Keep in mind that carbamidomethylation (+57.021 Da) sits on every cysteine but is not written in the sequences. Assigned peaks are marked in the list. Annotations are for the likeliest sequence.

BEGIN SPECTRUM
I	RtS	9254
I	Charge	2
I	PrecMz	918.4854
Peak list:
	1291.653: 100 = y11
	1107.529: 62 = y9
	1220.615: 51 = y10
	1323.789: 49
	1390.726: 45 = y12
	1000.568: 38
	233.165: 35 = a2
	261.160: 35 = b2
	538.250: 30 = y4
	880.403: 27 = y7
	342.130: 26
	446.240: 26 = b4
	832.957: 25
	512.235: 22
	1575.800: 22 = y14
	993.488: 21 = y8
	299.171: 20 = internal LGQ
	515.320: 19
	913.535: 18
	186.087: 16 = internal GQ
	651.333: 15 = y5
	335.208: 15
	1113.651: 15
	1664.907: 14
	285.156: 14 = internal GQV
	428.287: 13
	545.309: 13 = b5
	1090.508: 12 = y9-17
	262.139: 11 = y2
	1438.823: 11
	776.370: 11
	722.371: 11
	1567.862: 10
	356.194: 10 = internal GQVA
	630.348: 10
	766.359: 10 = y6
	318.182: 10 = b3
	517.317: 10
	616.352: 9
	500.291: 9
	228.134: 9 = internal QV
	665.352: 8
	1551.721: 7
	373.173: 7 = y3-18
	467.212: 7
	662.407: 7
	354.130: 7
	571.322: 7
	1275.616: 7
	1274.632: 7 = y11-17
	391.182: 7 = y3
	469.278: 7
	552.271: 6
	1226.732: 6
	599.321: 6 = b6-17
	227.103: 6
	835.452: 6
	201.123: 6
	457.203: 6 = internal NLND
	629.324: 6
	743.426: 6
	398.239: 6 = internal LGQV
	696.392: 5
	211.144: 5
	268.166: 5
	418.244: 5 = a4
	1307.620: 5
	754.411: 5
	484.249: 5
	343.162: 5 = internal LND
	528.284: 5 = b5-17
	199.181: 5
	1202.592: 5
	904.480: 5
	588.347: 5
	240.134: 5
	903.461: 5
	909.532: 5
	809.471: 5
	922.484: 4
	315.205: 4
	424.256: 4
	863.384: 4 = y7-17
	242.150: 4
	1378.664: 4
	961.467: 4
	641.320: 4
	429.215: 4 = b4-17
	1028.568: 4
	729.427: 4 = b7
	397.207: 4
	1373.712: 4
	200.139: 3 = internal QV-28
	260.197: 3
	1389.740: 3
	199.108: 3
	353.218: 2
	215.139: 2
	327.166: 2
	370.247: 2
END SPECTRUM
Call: FLGQVAINLNDIFEDK
Confidence: 0.99
Modified residues: none
Elemental formula: C84H130N20O26
Calculated mass: 1834.9465 Da
Error: +5.3 ppm
Intensity explained: 54%
Backbone bonds with an ion: 13 of 15
Measured neutral mass: 1834.956 Da
Order not fixed by the main ion series: F1-L2, D15-K16

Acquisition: Species of origin: Homo sapiens. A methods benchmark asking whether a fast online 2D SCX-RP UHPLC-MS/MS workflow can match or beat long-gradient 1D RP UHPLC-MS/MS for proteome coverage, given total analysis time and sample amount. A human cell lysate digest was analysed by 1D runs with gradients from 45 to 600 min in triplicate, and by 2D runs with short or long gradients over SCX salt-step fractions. Recorded for this sample: run type: fraction series; material: cell lysate tryptic digest; method: 2D SCX-RP UHPLC-MS/MS, long gradients; fraction: SCX 20 mM salt step. Digestion was done with trypsin. MS2 fragmentation method: HCD.